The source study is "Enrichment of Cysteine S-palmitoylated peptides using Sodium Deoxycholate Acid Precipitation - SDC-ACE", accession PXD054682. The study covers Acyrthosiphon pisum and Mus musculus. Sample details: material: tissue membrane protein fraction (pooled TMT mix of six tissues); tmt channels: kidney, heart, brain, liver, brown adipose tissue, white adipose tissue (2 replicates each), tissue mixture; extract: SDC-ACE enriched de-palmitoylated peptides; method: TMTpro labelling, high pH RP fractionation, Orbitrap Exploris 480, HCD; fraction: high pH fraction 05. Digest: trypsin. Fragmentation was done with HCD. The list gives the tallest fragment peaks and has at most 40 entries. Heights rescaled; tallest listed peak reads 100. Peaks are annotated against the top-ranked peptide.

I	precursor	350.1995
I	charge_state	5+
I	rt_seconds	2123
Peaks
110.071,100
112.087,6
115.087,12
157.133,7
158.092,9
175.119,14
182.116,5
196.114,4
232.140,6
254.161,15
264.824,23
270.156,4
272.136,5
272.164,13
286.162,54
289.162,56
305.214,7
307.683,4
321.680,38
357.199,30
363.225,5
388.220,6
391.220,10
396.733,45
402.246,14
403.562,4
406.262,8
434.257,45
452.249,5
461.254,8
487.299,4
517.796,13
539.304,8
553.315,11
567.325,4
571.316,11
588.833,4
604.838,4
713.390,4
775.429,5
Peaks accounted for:
110.071	imm H
289.162	y3
286.162	b2^2
396.733	y7^2
434.257	b1
321.680	b3^2
357.199	b4^2
264.824	y7^3
254.161	internal PR
402.246	y4
175.119	y1
517.796	y9^2
553.315	y10^2
571.316	b2
391.220	internal PRH
158.092	y1-NH3
406.262	a1
461.254	y8^2
539.304	y5
305.214	tag ion
112.087	imm R-NH3
232.140	y2
388.220	y7-NH3^2
452.249	y8-H2O^2
775.429	y7-NH3
272.136	y3-NH3
270.156	y5^2
588.833	y11^2
713.390	b4
403.562	b8^3
604.838	b8^2
Best hit: [TMTpro]-EHAALEPRHLGGR
Confidence in the match: near certain
Modified residues: a TMTpro tag on the N-terminus; Chemical formula: C69[13C]7H124N24[15N]2O21; Mass error: +0.1 ppm; Matched intensity: 91%; Backbone bonds with an ion: 11 of 12; Residues the ladder does not order: P7-R8